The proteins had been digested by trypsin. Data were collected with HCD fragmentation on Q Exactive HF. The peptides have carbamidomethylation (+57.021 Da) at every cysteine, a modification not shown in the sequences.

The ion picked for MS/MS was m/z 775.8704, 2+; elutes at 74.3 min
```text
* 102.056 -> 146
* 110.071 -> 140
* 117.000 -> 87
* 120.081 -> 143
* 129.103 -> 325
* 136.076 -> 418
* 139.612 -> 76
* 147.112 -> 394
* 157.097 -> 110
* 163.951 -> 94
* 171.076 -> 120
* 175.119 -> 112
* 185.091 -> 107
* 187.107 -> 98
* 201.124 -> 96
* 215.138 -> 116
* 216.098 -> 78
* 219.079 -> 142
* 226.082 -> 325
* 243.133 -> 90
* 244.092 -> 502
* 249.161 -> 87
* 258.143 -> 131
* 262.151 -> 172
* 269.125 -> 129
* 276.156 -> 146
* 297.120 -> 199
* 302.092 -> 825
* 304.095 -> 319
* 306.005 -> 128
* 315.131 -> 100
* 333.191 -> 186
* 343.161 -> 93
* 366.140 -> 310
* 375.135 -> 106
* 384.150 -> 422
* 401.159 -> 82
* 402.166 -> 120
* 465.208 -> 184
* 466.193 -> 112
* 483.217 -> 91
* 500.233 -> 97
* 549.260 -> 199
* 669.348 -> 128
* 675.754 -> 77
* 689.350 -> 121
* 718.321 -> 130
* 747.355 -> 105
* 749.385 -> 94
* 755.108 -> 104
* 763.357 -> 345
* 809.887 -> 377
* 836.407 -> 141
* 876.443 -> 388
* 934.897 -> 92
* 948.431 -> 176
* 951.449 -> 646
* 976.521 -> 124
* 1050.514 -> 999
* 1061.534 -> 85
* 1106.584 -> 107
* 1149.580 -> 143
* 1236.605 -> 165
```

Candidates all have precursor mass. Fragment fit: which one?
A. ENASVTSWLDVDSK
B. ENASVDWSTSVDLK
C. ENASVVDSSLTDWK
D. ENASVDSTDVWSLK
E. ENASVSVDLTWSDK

The answer is C, ENASVVDSSLTDWK. The b and y ions that match come to 7 for A, 7 for B, 12 for C, 7 for D and 8 for E.

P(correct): 99%
Explained peaks:
a1	102.056
y1-H2O	129.103
y1	147.112
a2	216.098
b2-H2O	226.082
b2	244.092
internal ASV	258.143
b3-H2O	297.120
b3	315.131
y2	333.191
b4-H2O	384.150
b4	402.166
b5-H2O	483.217
y4	549.260
y6	749.385
y7	836.407
y8	951.449
y9	1050.514
y10	1149.580
y11	1236.605